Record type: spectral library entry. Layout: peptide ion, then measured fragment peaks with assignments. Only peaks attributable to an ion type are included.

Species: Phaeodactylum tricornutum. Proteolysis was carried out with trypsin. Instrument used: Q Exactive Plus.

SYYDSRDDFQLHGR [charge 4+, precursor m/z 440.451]
136.075;100 "imm. Y"
158.092;5 "y1-NH3"
175.118;27 "y1"
185.103;10 "y3++"
223.107;74 "a2"
232.140;18 "y2"
251.101;7 "b2"
251.149;7 "int(LH)"
369.198;28 "y3"
474.192;12 "int(DSRD)"
482.282;21 "y4"
593.314;5 "y5-NH3"
610.340;4 "y5"
615.802;10 "y10++"
673.312;9 "y11++"
Estimated probability: 99%

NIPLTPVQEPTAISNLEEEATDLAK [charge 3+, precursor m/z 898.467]
185.128;8 "int(AI)"
187.144;8 "int(LT-CO)"
197.128;17 "int(PV)"
199.107;10 "int(TP)"
200.139;100 "a2"
201.123;24 "y2-NH3"
202.081;7 "int(SN)"
211.144;39 "int(IP)"
215.138;21 "int(LT)"
218.150;9 "y2"
228.134;52 "b2"
229.117;9 "int(DL)"
258.107;7 "int(QE)"
270.145;7 "int(PTA)"
294.179;8 "int(PLT-H2O)"
312.190;47 "int(PLT)"
325.186;26 "b3"
331.232;19 "y3"
339.167;7 "int(VQE-H2O)"
357.176;11 "int(VQE)"
446.262;10 "y4"
454.228;24 "int(PVQE)"
508.312;7 "int(PLTPV)"
547.308;9 "y5"
618.344;22 "y6"
636.363;7 "b6"
747.385;23 "y7"
876.424;22 "y8"
1005.473;29 "y9"
1006.477;35 "y9 iso1"
1119.548;10 "y21-H2O++"
1232.605;10 "y11"
1319.624;22 "y12"
1320.635;31 "y12 iso1"
Estimated probability: 99%

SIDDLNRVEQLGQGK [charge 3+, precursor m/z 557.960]
129.102;39 "y1-H2O"
130.086;12 "y1-NH3"
147.112;19 "y1"
173.128;100 "a2"
186.123;5 "y2-H2O"
187.107;4 "y2-NH3"
201.123;18 "b2"
204.133;19 "y2"
315.165;4 "y3-NH3"
389.214;10 "y4"
621.350;7 "y11++"
630.359;5 "y6"
678.865;5 "y12++"
727.374;4 "y13-H2O++"
727.865;5 "y13-NH3++"
736.376;23 "y13++"
Estimated probability: 99%

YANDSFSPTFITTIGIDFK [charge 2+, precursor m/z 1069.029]
147.112;36 "y1"
171.112;22 "int(IG)"
181.097;13 "int(PT-H2O)"
185.091;12 "int(SP)"
199.107;15 "int(PT)"
207.112;51 "a2"
230.076;36 "int(ND)"
235.107;73 "b2"
286.139;14 "int(SPT)"
294.181;67 "y2"
299.098;24 "int(NDS-H2O)"
301.113;28 "int(AND)"
317.108;12 "int(NDS)"
332.123;12 "b3-NH3"
346.175;13 "int(PTF)"
349.150;24 "b3"
409.208;39 "y3"
433.207;13 "int(FSPT)"
446.168;12 "b4-H2O"
459.260;12 "int(PTFI)"
464.176;37 "b4"
579.313;89 "y5"
692.396;40 "y6"
793.439;33 "y7"
894.497;53 "y8"
1007.564;25 "y9"
1154.644;13 "y10"
1352.742;100 "y12"
1439.761;54 "y13"
Estimated probability: 99%